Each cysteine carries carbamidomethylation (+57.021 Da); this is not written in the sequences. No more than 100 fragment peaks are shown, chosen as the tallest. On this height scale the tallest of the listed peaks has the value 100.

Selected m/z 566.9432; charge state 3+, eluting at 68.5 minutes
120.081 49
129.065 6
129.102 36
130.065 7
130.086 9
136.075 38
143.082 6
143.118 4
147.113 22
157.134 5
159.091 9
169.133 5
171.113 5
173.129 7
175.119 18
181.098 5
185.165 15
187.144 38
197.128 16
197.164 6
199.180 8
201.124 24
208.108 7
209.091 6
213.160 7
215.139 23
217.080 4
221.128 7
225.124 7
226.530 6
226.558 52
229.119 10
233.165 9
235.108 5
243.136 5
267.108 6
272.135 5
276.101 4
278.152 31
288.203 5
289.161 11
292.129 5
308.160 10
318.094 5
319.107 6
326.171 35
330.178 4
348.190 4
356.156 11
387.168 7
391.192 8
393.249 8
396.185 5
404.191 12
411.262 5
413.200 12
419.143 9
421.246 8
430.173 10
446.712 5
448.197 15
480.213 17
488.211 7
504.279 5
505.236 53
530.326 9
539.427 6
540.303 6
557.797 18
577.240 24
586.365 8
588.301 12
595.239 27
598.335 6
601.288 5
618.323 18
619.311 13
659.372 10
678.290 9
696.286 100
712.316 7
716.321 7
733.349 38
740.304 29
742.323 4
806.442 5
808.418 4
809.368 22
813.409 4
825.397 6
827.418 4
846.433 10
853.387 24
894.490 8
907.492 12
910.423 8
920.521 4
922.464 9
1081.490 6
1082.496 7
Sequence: FYHEYILDITDRN (prob. 0.99)
Mods: none
Error: +1.7 ppm
Cleavages seen: 9 of 12
Precursor neutral mass: 1697.808 Da
Stretches of unproven order: F1-H3, R12-N13
Fragment assignments: y2 at 289.16 | y3 at 404.19 | y4 at 505.24 | y5 at 618.32 | y6 at 733.35 | y7 at 846.43 | b3 at 448.20 | b4 at 577.24 | b5 at 740.30 | b6 at 853.39 | b8 at 1081.49 | y2-NH3 at 272.14 | y3-NH3 at 387.17 | y4-NH3 at 488.21 | y5-NH3 at 601.29 | y6-NH3 at 716.32 | a6 at 825.40 | int YHE at 430.17 | immonium F at 120.08 | immonium Y at 136.08 | b8 iso1 at 1082.50

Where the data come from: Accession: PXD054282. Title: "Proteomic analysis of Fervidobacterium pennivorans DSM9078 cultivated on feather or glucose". Taxonomy: Fervidobacterium pennivorans DSM 9078. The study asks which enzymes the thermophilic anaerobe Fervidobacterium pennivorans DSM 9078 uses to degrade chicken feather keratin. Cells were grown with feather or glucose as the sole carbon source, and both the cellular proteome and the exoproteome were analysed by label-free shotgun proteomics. The sample: strain: DSM 9078; genome: CP003260. Digestion enzyme: trypsin. Data were collected on Orbitrap Exploris 480.